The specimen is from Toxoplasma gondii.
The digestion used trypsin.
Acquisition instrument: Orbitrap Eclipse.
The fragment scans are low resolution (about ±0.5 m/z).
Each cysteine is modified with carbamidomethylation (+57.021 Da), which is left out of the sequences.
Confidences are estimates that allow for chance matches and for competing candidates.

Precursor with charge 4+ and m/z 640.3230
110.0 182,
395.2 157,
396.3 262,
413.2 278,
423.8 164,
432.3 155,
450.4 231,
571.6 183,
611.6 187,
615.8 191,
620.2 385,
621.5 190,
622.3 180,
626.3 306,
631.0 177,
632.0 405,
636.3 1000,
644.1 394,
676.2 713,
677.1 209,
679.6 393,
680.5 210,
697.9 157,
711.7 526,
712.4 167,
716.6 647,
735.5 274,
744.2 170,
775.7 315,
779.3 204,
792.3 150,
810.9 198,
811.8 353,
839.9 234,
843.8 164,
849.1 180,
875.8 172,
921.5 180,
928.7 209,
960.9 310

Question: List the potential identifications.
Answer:
  QFHPEGLEAQAPRPHQGLDM(ox)RK 99%

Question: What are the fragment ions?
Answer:
- Imm-H, 110.0
- b3-H2O, 395.2
- b3, 413.2
- y3-H2O or y7++, 432.3
- y3, 450.4
- y11++, 676.2
- y12++, 711.7
- y6, 735.5
- y13++, 775.7
- y14++ or y21+++, 810.9
- y15++, 875.8
- b8-NH3, 921.5
- y17++, 960.9

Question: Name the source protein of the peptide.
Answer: Transmembrane protein (TGME49_286530, S8GGP9), residues 45 to 66.